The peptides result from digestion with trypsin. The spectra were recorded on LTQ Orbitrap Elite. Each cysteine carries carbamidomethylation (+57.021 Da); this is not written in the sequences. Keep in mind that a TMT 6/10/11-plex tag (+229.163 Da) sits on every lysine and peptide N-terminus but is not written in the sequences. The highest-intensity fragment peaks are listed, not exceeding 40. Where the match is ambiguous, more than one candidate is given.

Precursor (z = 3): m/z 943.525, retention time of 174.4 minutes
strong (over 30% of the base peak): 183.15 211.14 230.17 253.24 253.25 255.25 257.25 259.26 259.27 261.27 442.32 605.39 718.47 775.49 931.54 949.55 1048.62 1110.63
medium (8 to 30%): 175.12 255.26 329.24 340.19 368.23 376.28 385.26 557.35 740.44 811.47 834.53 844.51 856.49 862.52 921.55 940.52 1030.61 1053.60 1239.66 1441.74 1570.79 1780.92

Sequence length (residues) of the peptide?
A total of 24 residues.

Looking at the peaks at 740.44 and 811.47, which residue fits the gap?
The difference is 71.03, which corresponds to alanine (A), residue mass 71.04.

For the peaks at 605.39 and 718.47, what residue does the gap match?
gap=113.08; residue=leucine or isoleucine (L/I); residue mass=113.08

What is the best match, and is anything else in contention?
* VLYIGSSVPLETTEGLEAVQQPLR [high]

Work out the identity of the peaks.
175.12 = y1, 183.15 = int. PL-CO, 211.14 = int. PL, 230.17 = cleaved tag, 329.24 = b1, 340.19 = int. PLE, 368.23 = y3-NH3, 385.26 = y3, 442.32 = b2, 605.39 = b3, 718.47 = b4, 740.44 = y6, 775.49 = b5, 811.47 = y7, 834.53 = a6, 844.51 = b6-H2O, 862.52 = b6, 931.54 = b7-H2O, 940.52 = y8, 949.55 = b7, 1030.61 = b8-H2O, 1048.62 = b8, 1053.60 = y9, 1110.63 = y10, 1239.66 = y11, 1570.79 = y14, 1780.92 = y16